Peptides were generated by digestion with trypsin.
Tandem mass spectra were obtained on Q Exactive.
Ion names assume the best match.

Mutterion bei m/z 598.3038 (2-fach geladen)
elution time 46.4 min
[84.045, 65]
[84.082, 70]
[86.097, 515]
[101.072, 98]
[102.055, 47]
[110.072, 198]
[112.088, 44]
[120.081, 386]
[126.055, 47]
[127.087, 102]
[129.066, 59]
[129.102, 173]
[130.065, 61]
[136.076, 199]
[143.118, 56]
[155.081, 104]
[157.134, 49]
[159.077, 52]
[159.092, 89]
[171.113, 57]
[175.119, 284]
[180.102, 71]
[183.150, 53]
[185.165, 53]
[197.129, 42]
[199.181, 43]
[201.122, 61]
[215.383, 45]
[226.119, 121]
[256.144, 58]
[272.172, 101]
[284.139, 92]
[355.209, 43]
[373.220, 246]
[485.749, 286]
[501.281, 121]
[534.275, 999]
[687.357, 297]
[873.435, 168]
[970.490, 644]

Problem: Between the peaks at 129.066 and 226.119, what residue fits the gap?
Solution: The spacing comes out at 97.053. That corresponds to proline (P), residue mass 97.053.

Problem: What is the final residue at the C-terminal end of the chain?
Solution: Arginine (R).

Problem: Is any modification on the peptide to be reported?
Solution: No, there is none to report.

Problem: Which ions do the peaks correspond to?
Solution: y1 +R 175.12; y3 +PT 373.22; y4 +Q 501.28; y5 +W 687.36; y6 +W 873.44; y7 +P 970.49; y7++ 485.75; y8++ +P 534.28; b2 +AG 129.07; b3 +P 226.12; y3-H2O 355.21; a2 101.07; int GP-CO 127.09; int GP 155.08; int PW-CO 256.14; int PW 284.14; imm Q-NH3 84.05; imm R-NH3 112.09; imm W 159.09

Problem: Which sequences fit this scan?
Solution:
1. AGPPWWQPTR	0.99

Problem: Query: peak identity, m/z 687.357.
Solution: m/z: 687.357 | Ion: y5 | Description: the last 5 residues (WQPTR), charge 1+

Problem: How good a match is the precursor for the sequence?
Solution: The calculated value is m/z 598.3040, and the resulting error is -0.3 ppm.

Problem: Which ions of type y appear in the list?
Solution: y1, y3, y4, y5, y6, y7 and y8.

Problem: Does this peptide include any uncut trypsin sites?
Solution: No site was missed.